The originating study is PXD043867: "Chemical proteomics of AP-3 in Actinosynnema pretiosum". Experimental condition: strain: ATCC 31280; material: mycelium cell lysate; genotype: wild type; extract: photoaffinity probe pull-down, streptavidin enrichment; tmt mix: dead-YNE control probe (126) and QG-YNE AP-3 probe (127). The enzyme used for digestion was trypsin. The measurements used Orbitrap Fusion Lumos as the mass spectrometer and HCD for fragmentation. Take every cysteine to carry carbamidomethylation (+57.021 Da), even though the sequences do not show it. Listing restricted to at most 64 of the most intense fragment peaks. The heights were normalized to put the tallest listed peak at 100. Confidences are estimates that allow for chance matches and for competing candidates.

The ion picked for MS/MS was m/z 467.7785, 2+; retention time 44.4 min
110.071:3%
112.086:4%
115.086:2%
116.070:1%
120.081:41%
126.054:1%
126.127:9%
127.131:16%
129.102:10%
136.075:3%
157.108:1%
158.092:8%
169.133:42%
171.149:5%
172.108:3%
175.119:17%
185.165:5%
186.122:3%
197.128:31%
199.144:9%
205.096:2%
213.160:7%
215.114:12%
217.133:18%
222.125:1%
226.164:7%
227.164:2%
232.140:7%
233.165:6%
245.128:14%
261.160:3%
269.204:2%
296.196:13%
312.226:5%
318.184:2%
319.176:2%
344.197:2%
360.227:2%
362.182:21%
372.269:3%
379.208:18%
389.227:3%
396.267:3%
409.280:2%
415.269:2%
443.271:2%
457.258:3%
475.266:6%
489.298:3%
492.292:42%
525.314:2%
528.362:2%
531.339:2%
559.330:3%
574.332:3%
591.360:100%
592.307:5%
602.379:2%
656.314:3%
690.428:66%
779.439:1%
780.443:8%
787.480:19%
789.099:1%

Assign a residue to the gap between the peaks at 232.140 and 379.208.
For a gap of 147.068, the match is phenylalanine (F), with residue mass 147.068.

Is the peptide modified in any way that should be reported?
None to report.

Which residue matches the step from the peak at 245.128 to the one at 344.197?
The spacing of 99.069 matches valine (V), whose residue mass is 99.068.

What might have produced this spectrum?
FPVVLFGR (high)

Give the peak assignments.
- 175.119: y1
- 232.140: y2
- 379.208: y3
- 492.292: y4
- 591.360: y5
- 690.428: y6
- 787.480: y7
- 245.128: b2
- 344.197: b3
- 157.108: y1-H2O
- 158.092: y1-NH3
- 215.114: y2-NH3
- 362.182: y3-NH3
- 475.266: y4-NH3
- 574.332: y5-NH3
- 217.133: a2
- 169.133: internal PV-CO
- 171.149: internal VV-CO
- 185.165: internal VL-CO
- 197.128: internal PV
- 199.144: internal VV
- 205.096: internal FG
- 213.160: internal VL
- 233.165: internal LF-CO
- 261.160: internal LF
- 296.196: internal PVV
- 312.226: internal VVL
- 360.227: internal VLF
- 409.280: internal PVVL
- 112.086: immonium R-NH3
- 120.081: immonium F

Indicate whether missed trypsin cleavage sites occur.
None.

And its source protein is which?
Cytokinin riboside 5'-monophosphate phosphoribohydrolase (KCV87_16710, A0AA45LDX5), residues 196 to 203.

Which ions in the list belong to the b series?
b2 and b3.

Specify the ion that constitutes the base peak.
You are looking at y5 at m/z 591.360, which corresponds to the last 5 residues (VLFGR), charge 1+.